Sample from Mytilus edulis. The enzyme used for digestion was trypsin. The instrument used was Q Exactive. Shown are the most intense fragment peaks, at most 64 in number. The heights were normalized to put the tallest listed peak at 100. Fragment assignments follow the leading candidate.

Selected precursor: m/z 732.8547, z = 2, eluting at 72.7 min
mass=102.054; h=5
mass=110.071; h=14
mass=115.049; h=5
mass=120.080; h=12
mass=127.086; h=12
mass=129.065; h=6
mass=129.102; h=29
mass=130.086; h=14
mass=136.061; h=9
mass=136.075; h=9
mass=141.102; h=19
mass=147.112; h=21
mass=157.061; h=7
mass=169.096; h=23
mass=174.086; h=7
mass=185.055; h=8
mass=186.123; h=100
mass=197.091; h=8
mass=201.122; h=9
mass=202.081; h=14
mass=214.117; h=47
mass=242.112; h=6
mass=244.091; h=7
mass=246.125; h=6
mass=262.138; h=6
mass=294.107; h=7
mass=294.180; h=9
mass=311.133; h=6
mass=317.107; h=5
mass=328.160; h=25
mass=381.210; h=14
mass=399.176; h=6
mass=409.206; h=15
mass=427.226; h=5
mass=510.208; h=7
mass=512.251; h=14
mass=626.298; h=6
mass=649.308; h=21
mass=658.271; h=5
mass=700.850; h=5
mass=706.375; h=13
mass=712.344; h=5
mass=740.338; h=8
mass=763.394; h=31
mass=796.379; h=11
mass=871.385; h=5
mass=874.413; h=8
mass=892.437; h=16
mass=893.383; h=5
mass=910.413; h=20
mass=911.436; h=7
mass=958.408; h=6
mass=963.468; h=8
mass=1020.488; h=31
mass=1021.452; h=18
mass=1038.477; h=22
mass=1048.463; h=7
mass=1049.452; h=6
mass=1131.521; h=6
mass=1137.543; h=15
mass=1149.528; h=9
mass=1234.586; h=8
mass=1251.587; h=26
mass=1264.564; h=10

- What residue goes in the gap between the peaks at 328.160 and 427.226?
  It works out to 99.066, which fits valine (V) (residue mass 99.068).

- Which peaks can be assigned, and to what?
  - 110.071: immonium H
- 120.080: immonium F
- 129.102: y1-H2O
- 130.086: y1-NH3
- 147.112: y1
- 186.123: a2
- 197.091: b2-NH3
- 214.117: b2
- 294.180: y2
- 311.133: b3-NH3
- 328.160: b3
- 381.210: y3
- 399.176: internal NFH
- 427.226: b4
- 512.251: y4
- 626.298: y10(2+)
- 649.308: y5
- 796.379: y6
- 910.413: y7
- 1021.452: y8-NH3
- 1038.477: y8
- 1137.543: y9
- 1251.587: y10

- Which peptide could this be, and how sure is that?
  1. NVNVQNFHMSFK 0.99
Likely interfering peptide: NSDEGAEGPSLFDK/2 at m/z 733.32, with b2 202.081, y2 262.138, b3 317.107, y3 409.206, y6 706.375, y7 763.394, y8 892.437, y9 963.468, y10 1020.488, y11 1149.528, y12 1264.564